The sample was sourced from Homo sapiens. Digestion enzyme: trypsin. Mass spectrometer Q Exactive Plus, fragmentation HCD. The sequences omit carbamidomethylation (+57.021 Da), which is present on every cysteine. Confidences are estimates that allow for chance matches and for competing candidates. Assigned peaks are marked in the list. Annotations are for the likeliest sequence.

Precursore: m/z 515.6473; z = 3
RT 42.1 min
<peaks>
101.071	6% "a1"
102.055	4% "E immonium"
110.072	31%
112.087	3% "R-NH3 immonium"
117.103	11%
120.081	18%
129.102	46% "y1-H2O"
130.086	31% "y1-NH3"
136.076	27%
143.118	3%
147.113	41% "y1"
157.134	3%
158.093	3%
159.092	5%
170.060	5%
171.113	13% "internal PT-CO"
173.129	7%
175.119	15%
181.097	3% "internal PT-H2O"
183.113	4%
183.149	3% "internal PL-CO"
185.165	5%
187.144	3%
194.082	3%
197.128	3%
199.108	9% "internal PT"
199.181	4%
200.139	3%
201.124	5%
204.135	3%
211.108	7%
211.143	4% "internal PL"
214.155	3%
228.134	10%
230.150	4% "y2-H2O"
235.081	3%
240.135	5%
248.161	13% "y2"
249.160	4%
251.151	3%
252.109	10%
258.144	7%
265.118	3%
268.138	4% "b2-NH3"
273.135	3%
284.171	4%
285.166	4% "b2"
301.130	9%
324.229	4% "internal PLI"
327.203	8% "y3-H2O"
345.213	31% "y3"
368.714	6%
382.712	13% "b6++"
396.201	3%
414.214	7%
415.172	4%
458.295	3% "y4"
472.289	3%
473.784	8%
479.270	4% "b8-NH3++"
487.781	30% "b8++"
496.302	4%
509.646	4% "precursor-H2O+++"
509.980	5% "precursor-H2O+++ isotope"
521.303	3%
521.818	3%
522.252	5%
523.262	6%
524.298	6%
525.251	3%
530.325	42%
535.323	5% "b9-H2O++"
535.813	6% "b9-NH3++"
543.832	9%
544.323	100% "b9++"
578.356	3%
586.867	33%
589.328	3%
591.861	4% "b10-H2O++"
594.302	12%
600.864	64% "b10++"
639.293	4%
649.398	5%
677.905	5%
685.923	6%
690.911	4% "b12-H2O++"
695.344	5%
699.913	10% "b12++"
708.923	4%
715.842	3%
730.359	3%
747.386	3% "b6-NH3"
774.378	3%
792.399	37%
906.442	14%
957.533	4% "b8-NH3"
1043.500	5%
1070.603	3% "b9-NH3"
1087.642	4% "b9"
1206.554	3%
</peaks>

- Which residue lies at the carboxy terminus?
  Residue: lysine (K).

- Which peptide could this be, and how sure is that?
  QRPRPEPLIIPTK
Confidence in the match: 99%
Probable co-eluting peptide: VQIYHNPTANSFR (3+, m/z 516.26): 175.119 y1, 228.134 b2, 523.262 y4, 594.302 y5, 695.344 y6, 792.399 y7, 906.442 y8, 1043.500 y9